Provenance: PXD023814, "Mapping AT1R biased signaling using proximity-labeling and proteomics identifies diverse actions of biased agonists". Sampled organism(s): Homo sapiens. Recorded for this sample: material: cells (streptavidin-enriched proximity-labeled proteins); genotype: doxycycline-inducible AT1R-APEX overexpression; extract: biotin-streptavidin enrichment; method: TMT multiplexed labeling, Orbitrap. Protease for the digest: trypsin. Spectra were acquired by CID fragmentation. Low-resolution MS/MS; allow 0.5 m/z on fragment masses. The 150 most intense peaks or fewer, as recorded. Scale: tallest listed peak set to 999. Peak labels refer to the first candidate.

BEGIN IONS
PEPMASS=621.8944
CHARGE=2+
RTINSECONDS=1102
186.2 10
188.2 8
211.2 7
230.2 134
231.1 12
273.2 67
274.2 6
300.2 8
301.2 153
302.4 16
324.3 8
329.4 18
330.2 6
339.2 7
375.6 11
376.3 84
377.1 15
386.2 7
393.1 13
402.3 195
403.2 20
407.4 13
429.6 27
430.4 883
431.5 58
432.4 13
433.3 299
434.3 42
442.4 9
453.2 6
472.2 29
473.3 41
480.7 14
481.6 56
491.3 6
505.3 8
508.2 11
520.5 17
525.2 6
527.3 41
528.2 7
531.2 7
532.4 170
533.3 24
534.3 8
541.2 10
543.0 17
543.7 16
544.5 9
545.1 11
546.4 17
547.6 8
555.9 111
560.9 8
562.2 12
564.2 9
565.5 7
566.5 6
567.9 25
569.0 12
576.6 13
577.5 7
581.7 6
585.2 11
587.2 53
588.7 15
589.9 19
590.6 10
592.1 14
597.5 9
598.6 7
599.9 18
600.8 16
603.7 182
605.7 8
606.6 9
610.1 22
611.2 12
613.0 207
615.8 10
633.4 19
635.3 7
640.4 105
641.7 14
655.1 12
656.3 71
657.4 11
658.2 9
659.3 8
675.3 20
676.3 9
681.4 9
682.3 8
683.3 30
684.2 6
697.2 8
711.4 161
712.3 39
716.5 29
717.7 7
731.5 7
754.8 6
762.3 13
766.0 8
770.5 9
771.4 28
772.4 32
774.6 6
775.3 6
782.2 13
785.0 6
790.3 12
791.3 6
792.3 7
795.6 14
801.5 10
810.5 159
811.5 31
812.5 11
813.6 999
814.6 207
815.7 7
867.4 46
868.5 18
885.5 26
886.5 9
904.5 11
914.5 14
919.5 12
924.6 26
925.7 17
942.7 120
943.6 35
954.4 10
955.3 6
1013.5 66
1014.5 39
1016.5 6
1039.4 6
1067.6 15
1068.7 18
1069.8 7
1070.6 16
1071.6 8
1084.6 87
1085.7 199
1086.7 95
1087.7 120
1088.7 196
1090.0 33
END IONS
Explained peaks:
376.3	y1 +K[TMT6plex]
433.3	y2 +G
532.4	y3 +V
716.5	y5 +LA
813.6	y6 +P
942.7	y7 +E
301.2	b1 +[TMT6plex]-A
430.4	b2 +E
527.3	b3 +P
640.4	b4 +L
711.4	b5 +A
810.5	b6 +V
867.4	b7 +G
924.6	y7-H2O
273.2	a1
402.3	a2
613.0	parent-H2O++
377.1	y1 isotope
431.5	b2 isotope
434.3	y2 isotope
528.2	b3 isotope
533.3	y3 isotope
712.3	b5 isotope
811.5	b6 isotope
814.6	y6 isotope
868.5	b7 isotope
925.7	y7-H2O isotope
943.6	y7 isotope
Match: [TMT6plex]-AEPLAVGK[TMT6plex] - 99%
Formula: C51[13C]8H101N11[15N]2O15
Theoretical neutral mass: 1241.7749 Da
Intensity explained: 61%
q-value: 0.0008
Taxon: Homo sapiens